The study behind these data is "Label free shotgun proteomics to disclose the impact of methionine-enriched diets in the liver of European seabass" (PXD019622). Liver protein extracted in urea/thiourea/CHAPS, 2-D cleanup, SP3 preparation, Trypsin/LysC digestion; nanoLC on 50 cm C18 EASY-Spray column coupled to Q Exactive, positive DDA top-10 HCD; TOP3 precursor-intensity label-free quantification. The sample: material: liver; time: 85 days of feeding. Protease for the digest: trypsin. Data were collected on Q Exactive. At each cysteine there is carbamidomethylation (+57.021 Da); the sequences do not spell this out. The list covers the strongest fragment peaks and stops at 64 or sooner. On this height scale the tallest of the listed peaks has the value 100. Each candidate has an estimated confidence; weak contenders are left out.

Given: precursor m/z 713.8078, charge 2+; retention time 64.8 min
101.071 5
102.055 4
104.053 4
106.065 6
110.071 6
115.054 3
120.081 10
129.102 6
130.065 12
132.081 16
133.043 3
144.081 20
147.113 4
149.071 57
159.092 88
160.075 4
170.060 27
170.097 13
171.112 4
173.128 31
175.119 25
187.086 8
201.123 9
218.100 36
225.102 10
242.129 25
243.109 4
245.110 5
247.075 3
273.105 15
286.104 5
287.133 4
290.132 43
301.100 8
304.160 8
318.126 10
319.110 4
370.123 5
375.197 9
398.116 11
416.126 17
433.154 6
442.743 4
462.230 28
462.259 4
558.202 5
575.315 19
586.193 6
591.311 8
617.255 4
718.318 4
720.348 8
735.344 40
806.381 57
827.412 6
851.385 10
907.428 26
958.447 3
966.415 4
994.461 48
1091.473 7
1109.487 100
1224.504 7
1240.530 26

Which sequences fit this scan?
WMDSTACLSAER - 0.99

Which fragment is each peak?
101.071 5 ?
102.055 4 imm(E)
104.053 4 imm(M)
106.065 6 ?
110.071 6 ?
115.054 3 ?
120.081 10 ?
129.102 6 ?
130.065 12 ?
132.081 16 ?
133.043 3 imm(C(cam))
144.081 20 ?
147.113 4 ?
149.071 57 ?
159.092 88 imm(W)
160.075 4 ?
170.060 27 ?
170.097 13 ?
171.112 4 ?
173.128 31 internal-LS-CO
175.119 25 y1
187.086 8 ?
201.123 9 internal-LS
218.100 36 ?
225.102 10 ?
242.129 25 ?
243.109 4 ?
245.110 5 ?
247.075 3 internal-MD
273.105 15 ?
286.104 5 ?
287.133 4 y2-NH3
290.132 43 a2
301.100 8 ?
304.160 8 y2
318.126 10 b2
319.110 4 ?
370.123 5 ?
375.197 9 y3
398.116 11 ?
416.126 17 ?
433.154 6 b3
442.743 4 ?
462.230 28 y4
462.259 4 ?
558.202 5 ?
575.315 19 y5
586.193 6 ?
591.311 8 ?
617.255 4 ?
718.318 4 y6-NH3
720.348 8 ?
735.344 40 y6
806.381 57 y7
827.412 6 ?
851.385 10 ?
907.428 26 y8
958.447 3 ?
966.415 4 ?
994.461 48 y9
1091.473 7 y10-H2O
1109.487 100 y10
1224.504 7 ?
1240.530 26 y11

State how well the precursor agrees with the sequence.
Error -0.4 ppm vs. calculated m/z 713.8081.

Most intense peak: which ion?
m/z 1109.487 represents y10, namely the last 10 residues (DSTACLSAER), charge 1+.